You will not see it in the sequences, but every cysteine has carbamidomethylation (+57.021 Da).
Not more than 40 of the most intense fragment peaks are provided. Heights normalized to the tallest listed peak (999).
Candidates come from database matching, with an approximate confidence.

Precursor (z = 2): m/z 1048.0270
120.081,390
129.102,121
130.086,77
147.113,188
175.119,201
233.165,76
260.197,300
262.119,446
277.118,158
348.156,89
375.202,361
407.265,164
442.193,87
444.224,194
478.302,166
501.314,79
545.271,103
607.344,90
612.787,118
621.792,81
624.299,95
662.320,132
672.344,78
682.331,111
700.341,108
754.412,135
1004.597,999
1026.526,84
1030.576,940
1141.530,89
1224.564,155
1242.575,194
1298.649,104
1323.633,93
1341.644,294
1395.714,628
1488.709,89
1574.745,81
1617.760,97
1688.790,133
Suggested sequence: [+43.0058]-AFLSTHPNTETVFEAFLK
Reliability: very high
Could also be: -
Modified residues: carbamylation on the N-terminus | Chemical formula: C97H143N23O29 | Theoretical neutral mass: 2094.0422 Da | Mass error: -1.3 ppm | Matched intensity: 67% | Bonds covered: 11 of 17 | Neutral mass: 2094.039 Da | Residues whose order the peaks leave open: A1-F2, S4-H6, P7-E10
Fragment ions: y1 +K at 147.113; y2 +L at 260.197; y3 +F at 407.265; y4 +A at 478.302; y5 +E at 607.344; y6 +F at 754.412; y12 at 1395.714; b2 +[+43.0058]-AF at 262.119; b3 +L at 375.202; b6 +STH at 700.341; b10 at 1141.530; b11 +T at 1242.575; b11^2+ at 621.792; b12 +V at 1341.644; b13 +F at 1488.709; b14 +E at 1617.760; b15 +A at 1688.790; y1-H2O at 129.102; y1-NH3 at 130.086; b4-H2O at 444.224; b5-H2O at 545.271; b6-H2O at 682.331; b11-H2O at 1224.564; b11-H2O^2+ at 612.787; b12-H2O at 1323.633; b12-H2O^2+ at 662.320; a6 at 672.344; internal FE at 277.118; internal FEA at 348.156; internal PNTE at 442.193; Imm-F at 120.081

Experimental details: Source species: Homo sapiens. Sample conditions: clinical group: histologically normal; time: adult; material: CD4+ T cells; extract: basic reversed-phase peptide fractionation; method: basic reversed-phase fractionation, LTQ Orbitrap Elite; fraction: 02. The proteins underwent trypsin digestion. Frag. method: HCD.